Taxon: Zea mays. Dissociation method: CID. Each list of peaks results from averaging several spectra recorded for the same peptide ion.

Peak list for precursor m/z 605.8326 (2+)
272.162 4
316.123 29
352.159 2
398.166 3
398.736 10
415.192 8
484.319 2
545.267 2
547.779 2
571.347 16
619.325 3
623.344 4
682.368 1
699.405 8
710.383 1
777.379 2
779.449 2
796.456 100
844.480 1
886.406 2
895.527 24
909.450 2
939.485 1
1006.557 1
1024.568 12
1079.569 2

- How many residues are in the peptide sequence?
  Peptide length = 10 residues.

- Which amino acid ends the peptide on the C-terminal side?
  It is arginine (R).

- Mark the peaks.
  y2+ 272.162
b2+ 316.123
y7++ 398.736
b3+ 415.192
y4+ 484.319
y5+ 571.347
y6-NH3+ 682.368
y6+ 699.405
y7+ 796.456
y8+ 895.527
b8+ 939.485
y9-H2O+ 1006.557
y9+ 1024.568

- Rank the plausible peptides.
  WEVPQSVIPR - confident, 99%

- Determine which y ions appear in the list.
  y2, y4, y5, y6, y7, y8 and y9.